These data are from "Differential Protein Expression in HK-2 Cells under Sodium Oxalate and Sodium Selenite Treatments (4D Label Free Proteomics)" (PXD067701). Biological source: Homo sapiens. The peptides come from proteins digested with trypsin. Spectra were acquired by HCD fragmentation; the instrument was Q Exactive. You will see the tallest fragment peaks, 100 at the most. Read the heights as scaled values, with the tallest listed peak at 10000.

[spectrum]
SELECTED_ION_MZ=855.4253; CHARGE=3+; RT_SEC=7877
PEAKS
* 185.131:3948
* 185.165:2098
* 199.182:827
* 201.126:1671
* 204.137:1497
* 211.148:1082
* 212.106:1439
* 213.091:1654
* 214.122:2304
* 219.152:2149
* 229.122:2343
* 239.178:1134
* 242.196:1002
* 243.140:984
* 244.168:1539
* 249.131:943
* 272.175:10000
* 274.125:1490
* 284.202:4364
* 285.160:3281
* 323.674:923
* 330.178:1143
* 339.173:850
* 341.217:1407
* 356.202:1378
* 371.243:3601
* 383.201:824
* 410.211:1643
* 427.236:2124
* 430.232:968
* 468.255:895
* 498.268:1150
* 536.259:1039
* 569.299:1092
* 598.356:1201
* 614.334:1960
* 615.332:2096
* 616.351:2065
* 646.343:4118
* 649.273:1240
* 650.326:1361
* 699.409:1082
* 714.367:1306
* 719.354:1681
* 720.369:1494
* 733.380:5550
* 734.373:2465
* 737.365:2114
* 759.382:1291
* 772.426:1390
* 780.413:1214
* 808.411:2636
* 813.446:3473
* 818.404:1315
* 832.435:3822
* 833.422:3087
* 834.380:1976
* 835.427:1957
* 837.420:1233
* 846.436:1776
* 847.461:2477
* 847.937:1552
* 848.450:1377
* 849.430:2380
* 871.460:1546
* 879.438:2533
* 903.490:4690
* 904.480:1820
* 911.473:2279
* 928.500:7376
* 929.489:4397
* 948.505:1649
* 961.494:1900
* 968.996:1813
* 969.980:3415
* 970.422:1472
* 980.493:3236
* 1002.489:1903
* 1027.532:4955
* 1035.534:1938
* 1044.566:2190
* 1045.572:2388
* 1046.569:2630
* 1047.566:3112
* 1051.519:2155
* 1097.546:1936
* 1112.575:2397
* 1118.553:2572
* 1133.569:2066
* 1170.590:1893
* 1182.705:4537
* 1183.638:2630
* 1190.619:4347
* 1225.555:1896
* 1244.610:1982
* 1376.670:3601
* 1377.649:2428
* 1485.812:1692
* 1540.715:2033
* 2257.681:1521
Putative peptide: ALVIGGEAC(cam)MWGEYVDNTNLVPR (prob. 99%)
Formula: C112H174N30O35S2 | Bonds covered: 11 of 22 | Protein: Beta-hexosaminidase subunit alpha (HEXA, P06865) | Protein positions: 450-472 | Taxon: Homo sapiens | Measured neutral mass: 2563.254 Da | Residues whose order the peaks leave open: A1-L2, I4-M10, G12-E13, Y14-V15, N19-L20, P22-R23
Assigned peaks: 272.175 -> y2 +PR | 371.243 -> y3 +V | 598.356 -> y5 +NL | 699.409 -> y6 +T | 813.446 -> y7 +N | 928.500 -> y8 +D | 1190.619 -> y10 +YV | 1376.670 -> y12 +GE | 185.131 -> b2 +AL | 284.202 -> b3 +V | 1002.489 -> b10 | 911.473 -> y8-NH3 | 849.430 -> prec-H2O+++